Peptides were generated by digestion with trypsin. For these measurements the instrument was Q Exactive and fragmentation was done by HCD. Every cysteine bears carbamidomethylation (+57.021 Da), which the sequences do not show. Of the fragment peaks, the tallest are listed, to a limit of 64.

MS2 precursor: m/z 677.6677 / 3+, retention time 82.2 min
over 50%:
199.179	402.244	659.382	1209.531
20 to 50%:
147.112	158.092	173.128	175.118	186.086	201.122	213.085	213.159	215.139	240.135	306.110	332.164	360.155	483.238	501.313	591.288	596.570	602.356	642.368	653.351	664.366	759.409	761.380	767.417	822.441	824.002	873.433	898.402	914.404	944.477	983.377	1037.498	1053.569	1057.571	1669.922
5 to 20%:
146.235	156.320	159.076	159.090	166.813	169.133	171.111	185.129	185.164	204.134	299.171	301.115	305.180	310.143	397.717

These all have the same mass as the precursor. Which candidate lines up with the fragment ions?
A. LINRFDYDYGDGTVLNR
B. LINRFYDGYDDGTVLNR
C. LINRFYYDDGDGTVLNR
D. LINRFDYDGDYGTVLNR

Pick D, LINRFDYDGDYGTVLNR.

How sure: 99%
Fragment annotation: 659.382: y6, 1209.531: b10, 402.244: y3, 199.179: a2, 501.313: y4, 1037.498: b8, 822.441: y7, 602.356: y5, 175.118: y1, 759.409: b6, 158.092: y1-NH3